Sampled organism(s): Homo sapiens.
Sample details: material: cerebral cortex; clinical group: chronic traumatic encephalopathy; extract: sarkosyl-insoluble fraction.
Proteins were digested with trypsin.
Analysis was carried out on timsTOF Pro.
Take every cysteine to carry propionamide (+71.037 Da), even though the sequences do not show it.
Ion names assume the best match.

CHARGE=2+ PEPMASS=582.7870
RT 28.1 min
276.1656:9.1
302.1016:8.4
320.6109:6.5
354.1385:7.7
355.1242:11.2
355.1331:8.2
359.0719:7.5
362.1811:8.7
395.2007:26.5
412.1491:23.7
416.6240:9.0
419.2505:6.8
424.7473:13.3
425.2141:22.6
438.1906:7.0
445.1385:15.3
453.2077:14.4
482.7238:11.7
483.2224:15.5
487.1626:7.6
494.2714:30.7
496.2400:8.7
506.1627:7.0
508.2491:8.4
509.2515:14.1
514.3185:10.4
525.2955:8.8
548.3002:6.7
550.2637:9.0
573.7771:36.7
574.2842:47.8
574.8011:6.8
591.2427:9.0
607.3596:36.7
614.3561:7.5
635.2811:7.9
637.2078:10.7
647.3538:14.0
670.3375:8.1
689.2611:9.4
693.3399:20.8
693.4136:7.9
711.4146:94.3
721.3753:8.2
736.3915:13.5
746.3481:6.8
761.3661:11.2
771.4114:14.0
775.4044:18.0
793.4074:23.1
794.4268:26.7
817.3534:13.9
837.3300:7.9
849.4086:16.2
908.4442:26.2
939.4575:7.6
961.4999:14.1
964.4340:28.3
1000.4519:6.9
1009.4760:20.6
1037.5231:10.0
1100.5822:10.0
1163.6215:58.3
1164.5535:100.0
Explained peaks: 354.1385 = b3-H2O | 355.1242 = b3-NH3 | 395.2007 = y3 | 412.1491 = b4-NH3 | 494.2714 = y4 | 573.7771 = p-H2O++ | 574.2842 = p-H2O++ 13C | 607.3596 = y5 | 736.3915 = y6 | 775.4044 = y7-H2O | 793.4074 = y7 | 908.4442 = y8 | 1164.5535 = p
Proposed peptide: QQDGELVGYR
Confidence in the match: 99%
Close rivals: none close
Mods: none; Formula: C49H77N15O18; Calculated mass: 1163.5571 Da; Cleavages seen: 6 of 9; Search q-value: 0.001; Protein match: Tyrosine-protein kinase Mer (MERTK, Q12866); Species: Homo sapiens; Precursor neutral mass: 1163.559 Da; Residues the ladder does not order: G8-R10